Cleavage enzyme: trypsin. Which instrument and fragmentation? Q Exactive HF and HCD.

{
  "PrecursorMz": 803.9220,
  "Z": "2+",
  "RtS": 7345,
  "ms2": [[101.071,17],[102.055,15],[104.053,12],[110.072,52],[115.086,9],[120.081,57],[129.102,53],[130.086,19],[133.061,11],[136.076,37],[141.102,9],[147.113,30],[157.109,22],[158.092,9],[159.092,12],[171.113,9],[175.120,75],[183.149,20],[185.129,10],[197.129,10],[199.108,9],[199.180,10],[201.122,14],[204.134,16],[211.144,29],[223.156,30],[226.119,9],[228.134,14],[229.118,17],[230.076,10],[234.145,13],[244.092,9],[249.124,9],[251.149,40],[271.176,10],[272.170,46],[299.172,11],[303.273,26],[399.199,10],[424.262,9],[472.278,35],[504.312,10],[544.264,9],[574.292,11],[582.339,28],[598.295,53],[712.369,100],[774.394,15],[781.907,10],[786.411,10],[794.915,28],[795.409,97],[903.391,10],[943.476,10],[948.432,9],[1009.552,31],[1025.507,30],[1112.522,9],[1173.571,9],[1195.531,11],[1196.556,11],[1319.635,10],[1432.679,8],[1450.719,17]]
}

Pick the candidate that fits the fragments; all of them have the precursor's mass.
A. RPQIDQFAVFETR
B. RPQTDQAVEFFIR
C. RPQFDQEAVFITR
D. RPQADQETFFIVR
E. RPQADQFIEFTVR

Best fit: B
Counting the matched b and y ions gives 3 for A, 8 for B, 2 for C, 2 for D and 2 for E.

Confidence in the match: very high
Peaks accounted for: Imm-Q 101.07; Imm-E 102.06; Imm-F 120.08; y1-H2O 157.11; y1-NH3 158.09; y1 175.12; y2-NH3 271.18; QAV internal 299.17; b7^2+ 399.20; y4 582.34; b5 598.30; parent-H2O^2+ 794.92; parent-NH3^2+ 795.41; y8 1009.55; b9 1025.51; b11 1319.64; y12 1450.72